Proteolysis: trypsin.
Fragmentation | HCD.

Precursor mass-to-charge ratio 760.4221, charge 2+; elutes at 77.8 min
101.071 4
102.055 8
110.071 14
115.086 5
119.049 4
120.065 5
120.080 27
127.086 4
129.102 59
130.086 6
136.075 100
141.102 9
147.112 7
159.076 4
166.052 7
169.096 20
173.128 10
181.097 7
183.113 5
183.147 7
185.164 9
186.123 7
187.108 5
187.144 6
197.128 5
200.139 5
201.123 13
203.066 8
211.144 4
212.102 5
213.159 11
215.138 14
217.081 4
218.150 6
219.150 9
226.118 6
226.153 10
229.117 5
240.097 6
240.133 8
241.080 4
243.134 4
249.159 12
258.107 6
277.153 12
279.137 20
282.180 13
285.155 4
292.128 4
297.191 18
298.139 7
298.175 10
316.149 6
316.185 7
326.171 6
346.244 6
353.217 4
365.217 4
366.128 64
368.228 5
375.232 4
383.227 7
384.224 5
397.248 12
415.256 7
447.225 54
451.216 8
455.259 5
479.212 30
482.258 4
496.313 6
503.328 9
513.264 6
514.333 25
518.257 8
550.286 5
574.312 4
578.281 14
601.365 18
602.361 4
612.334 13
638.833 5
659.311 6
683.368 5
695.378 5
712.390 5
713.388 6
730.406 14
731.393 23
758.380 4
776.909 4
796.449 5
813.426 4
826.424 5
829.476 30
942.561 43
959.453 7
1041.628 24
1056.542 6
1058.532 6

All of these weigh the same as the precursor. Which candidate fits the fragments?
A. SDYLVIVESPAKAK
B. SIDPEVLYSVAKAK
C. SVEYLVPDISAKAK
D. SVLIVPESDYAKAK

A: SDYLVIVESPAKAK. b and y ions with a match: 13 for A, 5 for B, 8 for C and 5 for D.

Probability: 0.99
Fragment ions: 102.06 = imm. E, 129.10 = y1-18, 130.09 = y1-17, 136.08 = imm. Y, 147.11 = y1, 200.14 = y2-18, 201.12 = y2-17, 203.07 = b2, 218.15 = y2, 297.19 = internal-PAK, 298.14 = internal-VES-18, 316.15 = internal-VES, 346.24 = y3, 366.13 = b3, 368.23 = internal-PAKA, 384.22 = internal-SPAK, 451.22 = a4, 479.21 = b4, 514.33 = y5, 550.29 = a5, 578.28 = b5, 601.37 = y6, 712.39 = y7-18, 713.39 = y7-17, 730.41 = y7, 829.48 = y8, 942.56 = y9, 1041.63 = y10